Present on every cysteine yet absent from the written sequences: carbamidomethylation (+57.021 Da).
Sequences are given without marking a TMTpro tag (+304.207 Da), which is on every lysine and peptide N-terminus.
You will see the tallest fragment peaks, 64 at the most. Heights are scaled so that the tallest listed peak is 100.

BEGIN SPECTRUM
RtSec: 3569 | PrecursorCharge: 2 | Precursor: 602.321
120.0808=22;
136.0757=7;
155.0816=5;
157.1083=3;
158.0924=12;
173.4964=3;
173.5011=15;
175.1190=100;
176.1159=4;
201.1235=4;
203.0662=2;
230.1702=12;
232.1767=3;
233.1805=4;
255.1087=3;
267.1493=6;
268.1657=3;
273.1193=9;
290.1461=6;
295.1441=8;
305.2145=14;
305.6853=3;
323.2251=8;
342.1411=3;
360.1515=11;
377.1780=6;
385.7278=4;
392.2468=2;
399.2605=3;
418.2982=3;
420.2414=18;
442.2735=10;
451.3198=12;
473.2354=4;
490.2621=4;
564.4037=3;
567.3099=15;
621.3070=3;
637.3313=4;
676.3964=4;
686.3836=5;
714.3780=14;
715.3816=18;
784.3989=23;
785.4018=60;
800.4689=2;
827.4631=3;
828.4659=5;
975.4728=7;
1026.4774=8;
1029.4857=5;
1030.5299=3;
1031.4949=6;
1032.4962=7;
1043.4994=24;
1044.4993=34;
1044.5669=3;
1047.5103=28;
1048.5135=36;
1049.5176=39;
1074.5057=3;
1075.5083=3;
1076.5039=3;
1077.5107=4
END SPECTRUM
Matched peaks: 120.0808 = immonium F; 157.1083 = y1-H2O; 158.0924 = y1-NH3; 175.1190 = y1; 273.1193 = y2-NH3; 290.1461 = y2; 305.2145 = tag ion; 360.1515 = y3-NH3; 377.1780 = y3; 392.2468 = a1; 420.2414 = b1; 473.2354 = y4-NH3; 490.2621 = y4; 567.3099 = b2; 637.3313 = y5; 686.3836 = a3; 714.3780 = b3; 784.3989 = y6; 827.4631 = b4
Interpretation: DFFLSDR
Reliability: 0.99
Modified residues: only the fixed ones | Formula: C49[13C]7H83N11[15N]2O16 | Theoretical neutral mass: 1202.6256 Da | Intensity explained: 39% | Backbone bonds with an ion: 6 of 6 | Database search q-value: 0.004 | Precursor neutral mass: 1202.627 Da

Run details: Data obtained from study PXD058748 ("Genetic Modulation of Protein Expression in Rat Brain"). The sample material stems from Rattus norvegicus. For digestion, trypsin was used. Precursors were fragmented using HCD; instrument: Orbitrap Fusion.